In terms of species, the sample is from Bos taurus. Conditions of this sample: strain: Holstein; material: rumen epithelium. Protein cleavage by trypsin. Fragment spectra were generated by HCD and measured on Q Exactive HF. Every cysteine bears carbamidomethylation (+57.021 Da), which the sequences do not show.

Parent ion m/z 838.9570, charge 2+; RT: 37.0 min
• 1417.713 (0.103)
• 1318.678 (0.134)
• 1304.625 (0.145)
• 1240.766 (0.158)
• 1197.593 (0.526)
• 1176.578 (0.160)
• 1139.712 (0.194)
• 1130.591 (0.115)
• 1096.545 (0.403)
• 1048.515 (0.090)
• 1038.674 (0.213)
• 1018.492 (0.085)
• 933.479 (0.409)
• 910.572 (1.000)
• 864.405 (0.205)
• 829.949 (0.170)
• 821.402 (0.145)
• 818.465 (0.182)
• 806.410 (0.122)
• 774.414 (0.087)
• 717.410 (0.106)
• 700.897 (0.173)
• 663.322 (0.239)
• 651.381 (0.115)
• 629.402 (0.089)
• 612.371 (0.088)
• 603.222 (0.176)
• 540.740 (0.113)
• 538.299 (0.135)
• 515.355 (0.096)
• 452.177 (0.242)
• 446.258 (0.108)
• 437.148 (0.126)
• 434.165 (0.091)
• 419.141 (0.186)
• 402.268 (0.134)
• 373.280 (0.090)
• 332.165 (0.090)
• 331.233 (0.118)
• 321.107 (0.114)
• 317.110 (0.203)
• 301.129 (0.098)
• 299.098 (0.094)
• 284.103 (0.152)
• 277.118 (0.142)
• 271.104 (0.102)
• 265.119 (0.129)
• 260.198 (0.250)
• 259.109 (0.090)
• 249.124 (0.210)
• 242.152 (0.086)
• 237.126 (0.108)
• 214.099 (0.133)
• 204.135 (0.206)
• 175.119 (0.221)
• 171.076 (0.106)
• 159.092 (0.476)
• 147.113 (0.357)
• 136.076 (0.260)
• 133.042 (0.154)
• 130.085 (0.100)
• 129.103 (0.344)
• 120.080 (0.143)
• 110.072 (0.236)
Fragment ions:
m/z 120.080: imm F
m/z 129.103: y1-18
m/z 130.085: y1-17
m/z 133.042: imm C(cam)
m/z 147.113: y1
m/z 249.124: a2
m/z 259.109: b2-18
m/z 260.198: y2
m/z 277.118: b2
m/z 373.280: y3
m/z 419.141: b3-18
m/z 437.148: b3
m/z 538.299: int. PALQQ
m/z 612.371: y5-17
m/z 629.402: y5
m/z 651.381: int. PALQQI
m/z 700.897: y12^2
m/z 829.949: prec-18^2
m/z 864.405: b7
m/z 910.572: y8
m/z 1038.674: y9
m/z 1048.515: b9
m/z 1139.712: y10
m/z 1176.578: b10
m/z 1240.766: y11
m/z 1304.625: b11
m/z 1417.713: b12
Top candidate: EFCTTKPALQQILK (0.99)
Modifications: only the fixed ones
Elemental formula: C75H125N19O22S
Theoretical neutral mass: 1675.8967 Da
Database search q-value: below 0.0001
Order not shown by the fragments: E1-F2, A8-L9
Likely interfering peptide: SDGGYTYDTSDLAAIK, 2+, precursor 838.88. Ions: b4 317.110, y3 331.233, y4 402.268, y5 515.355, y8 818.465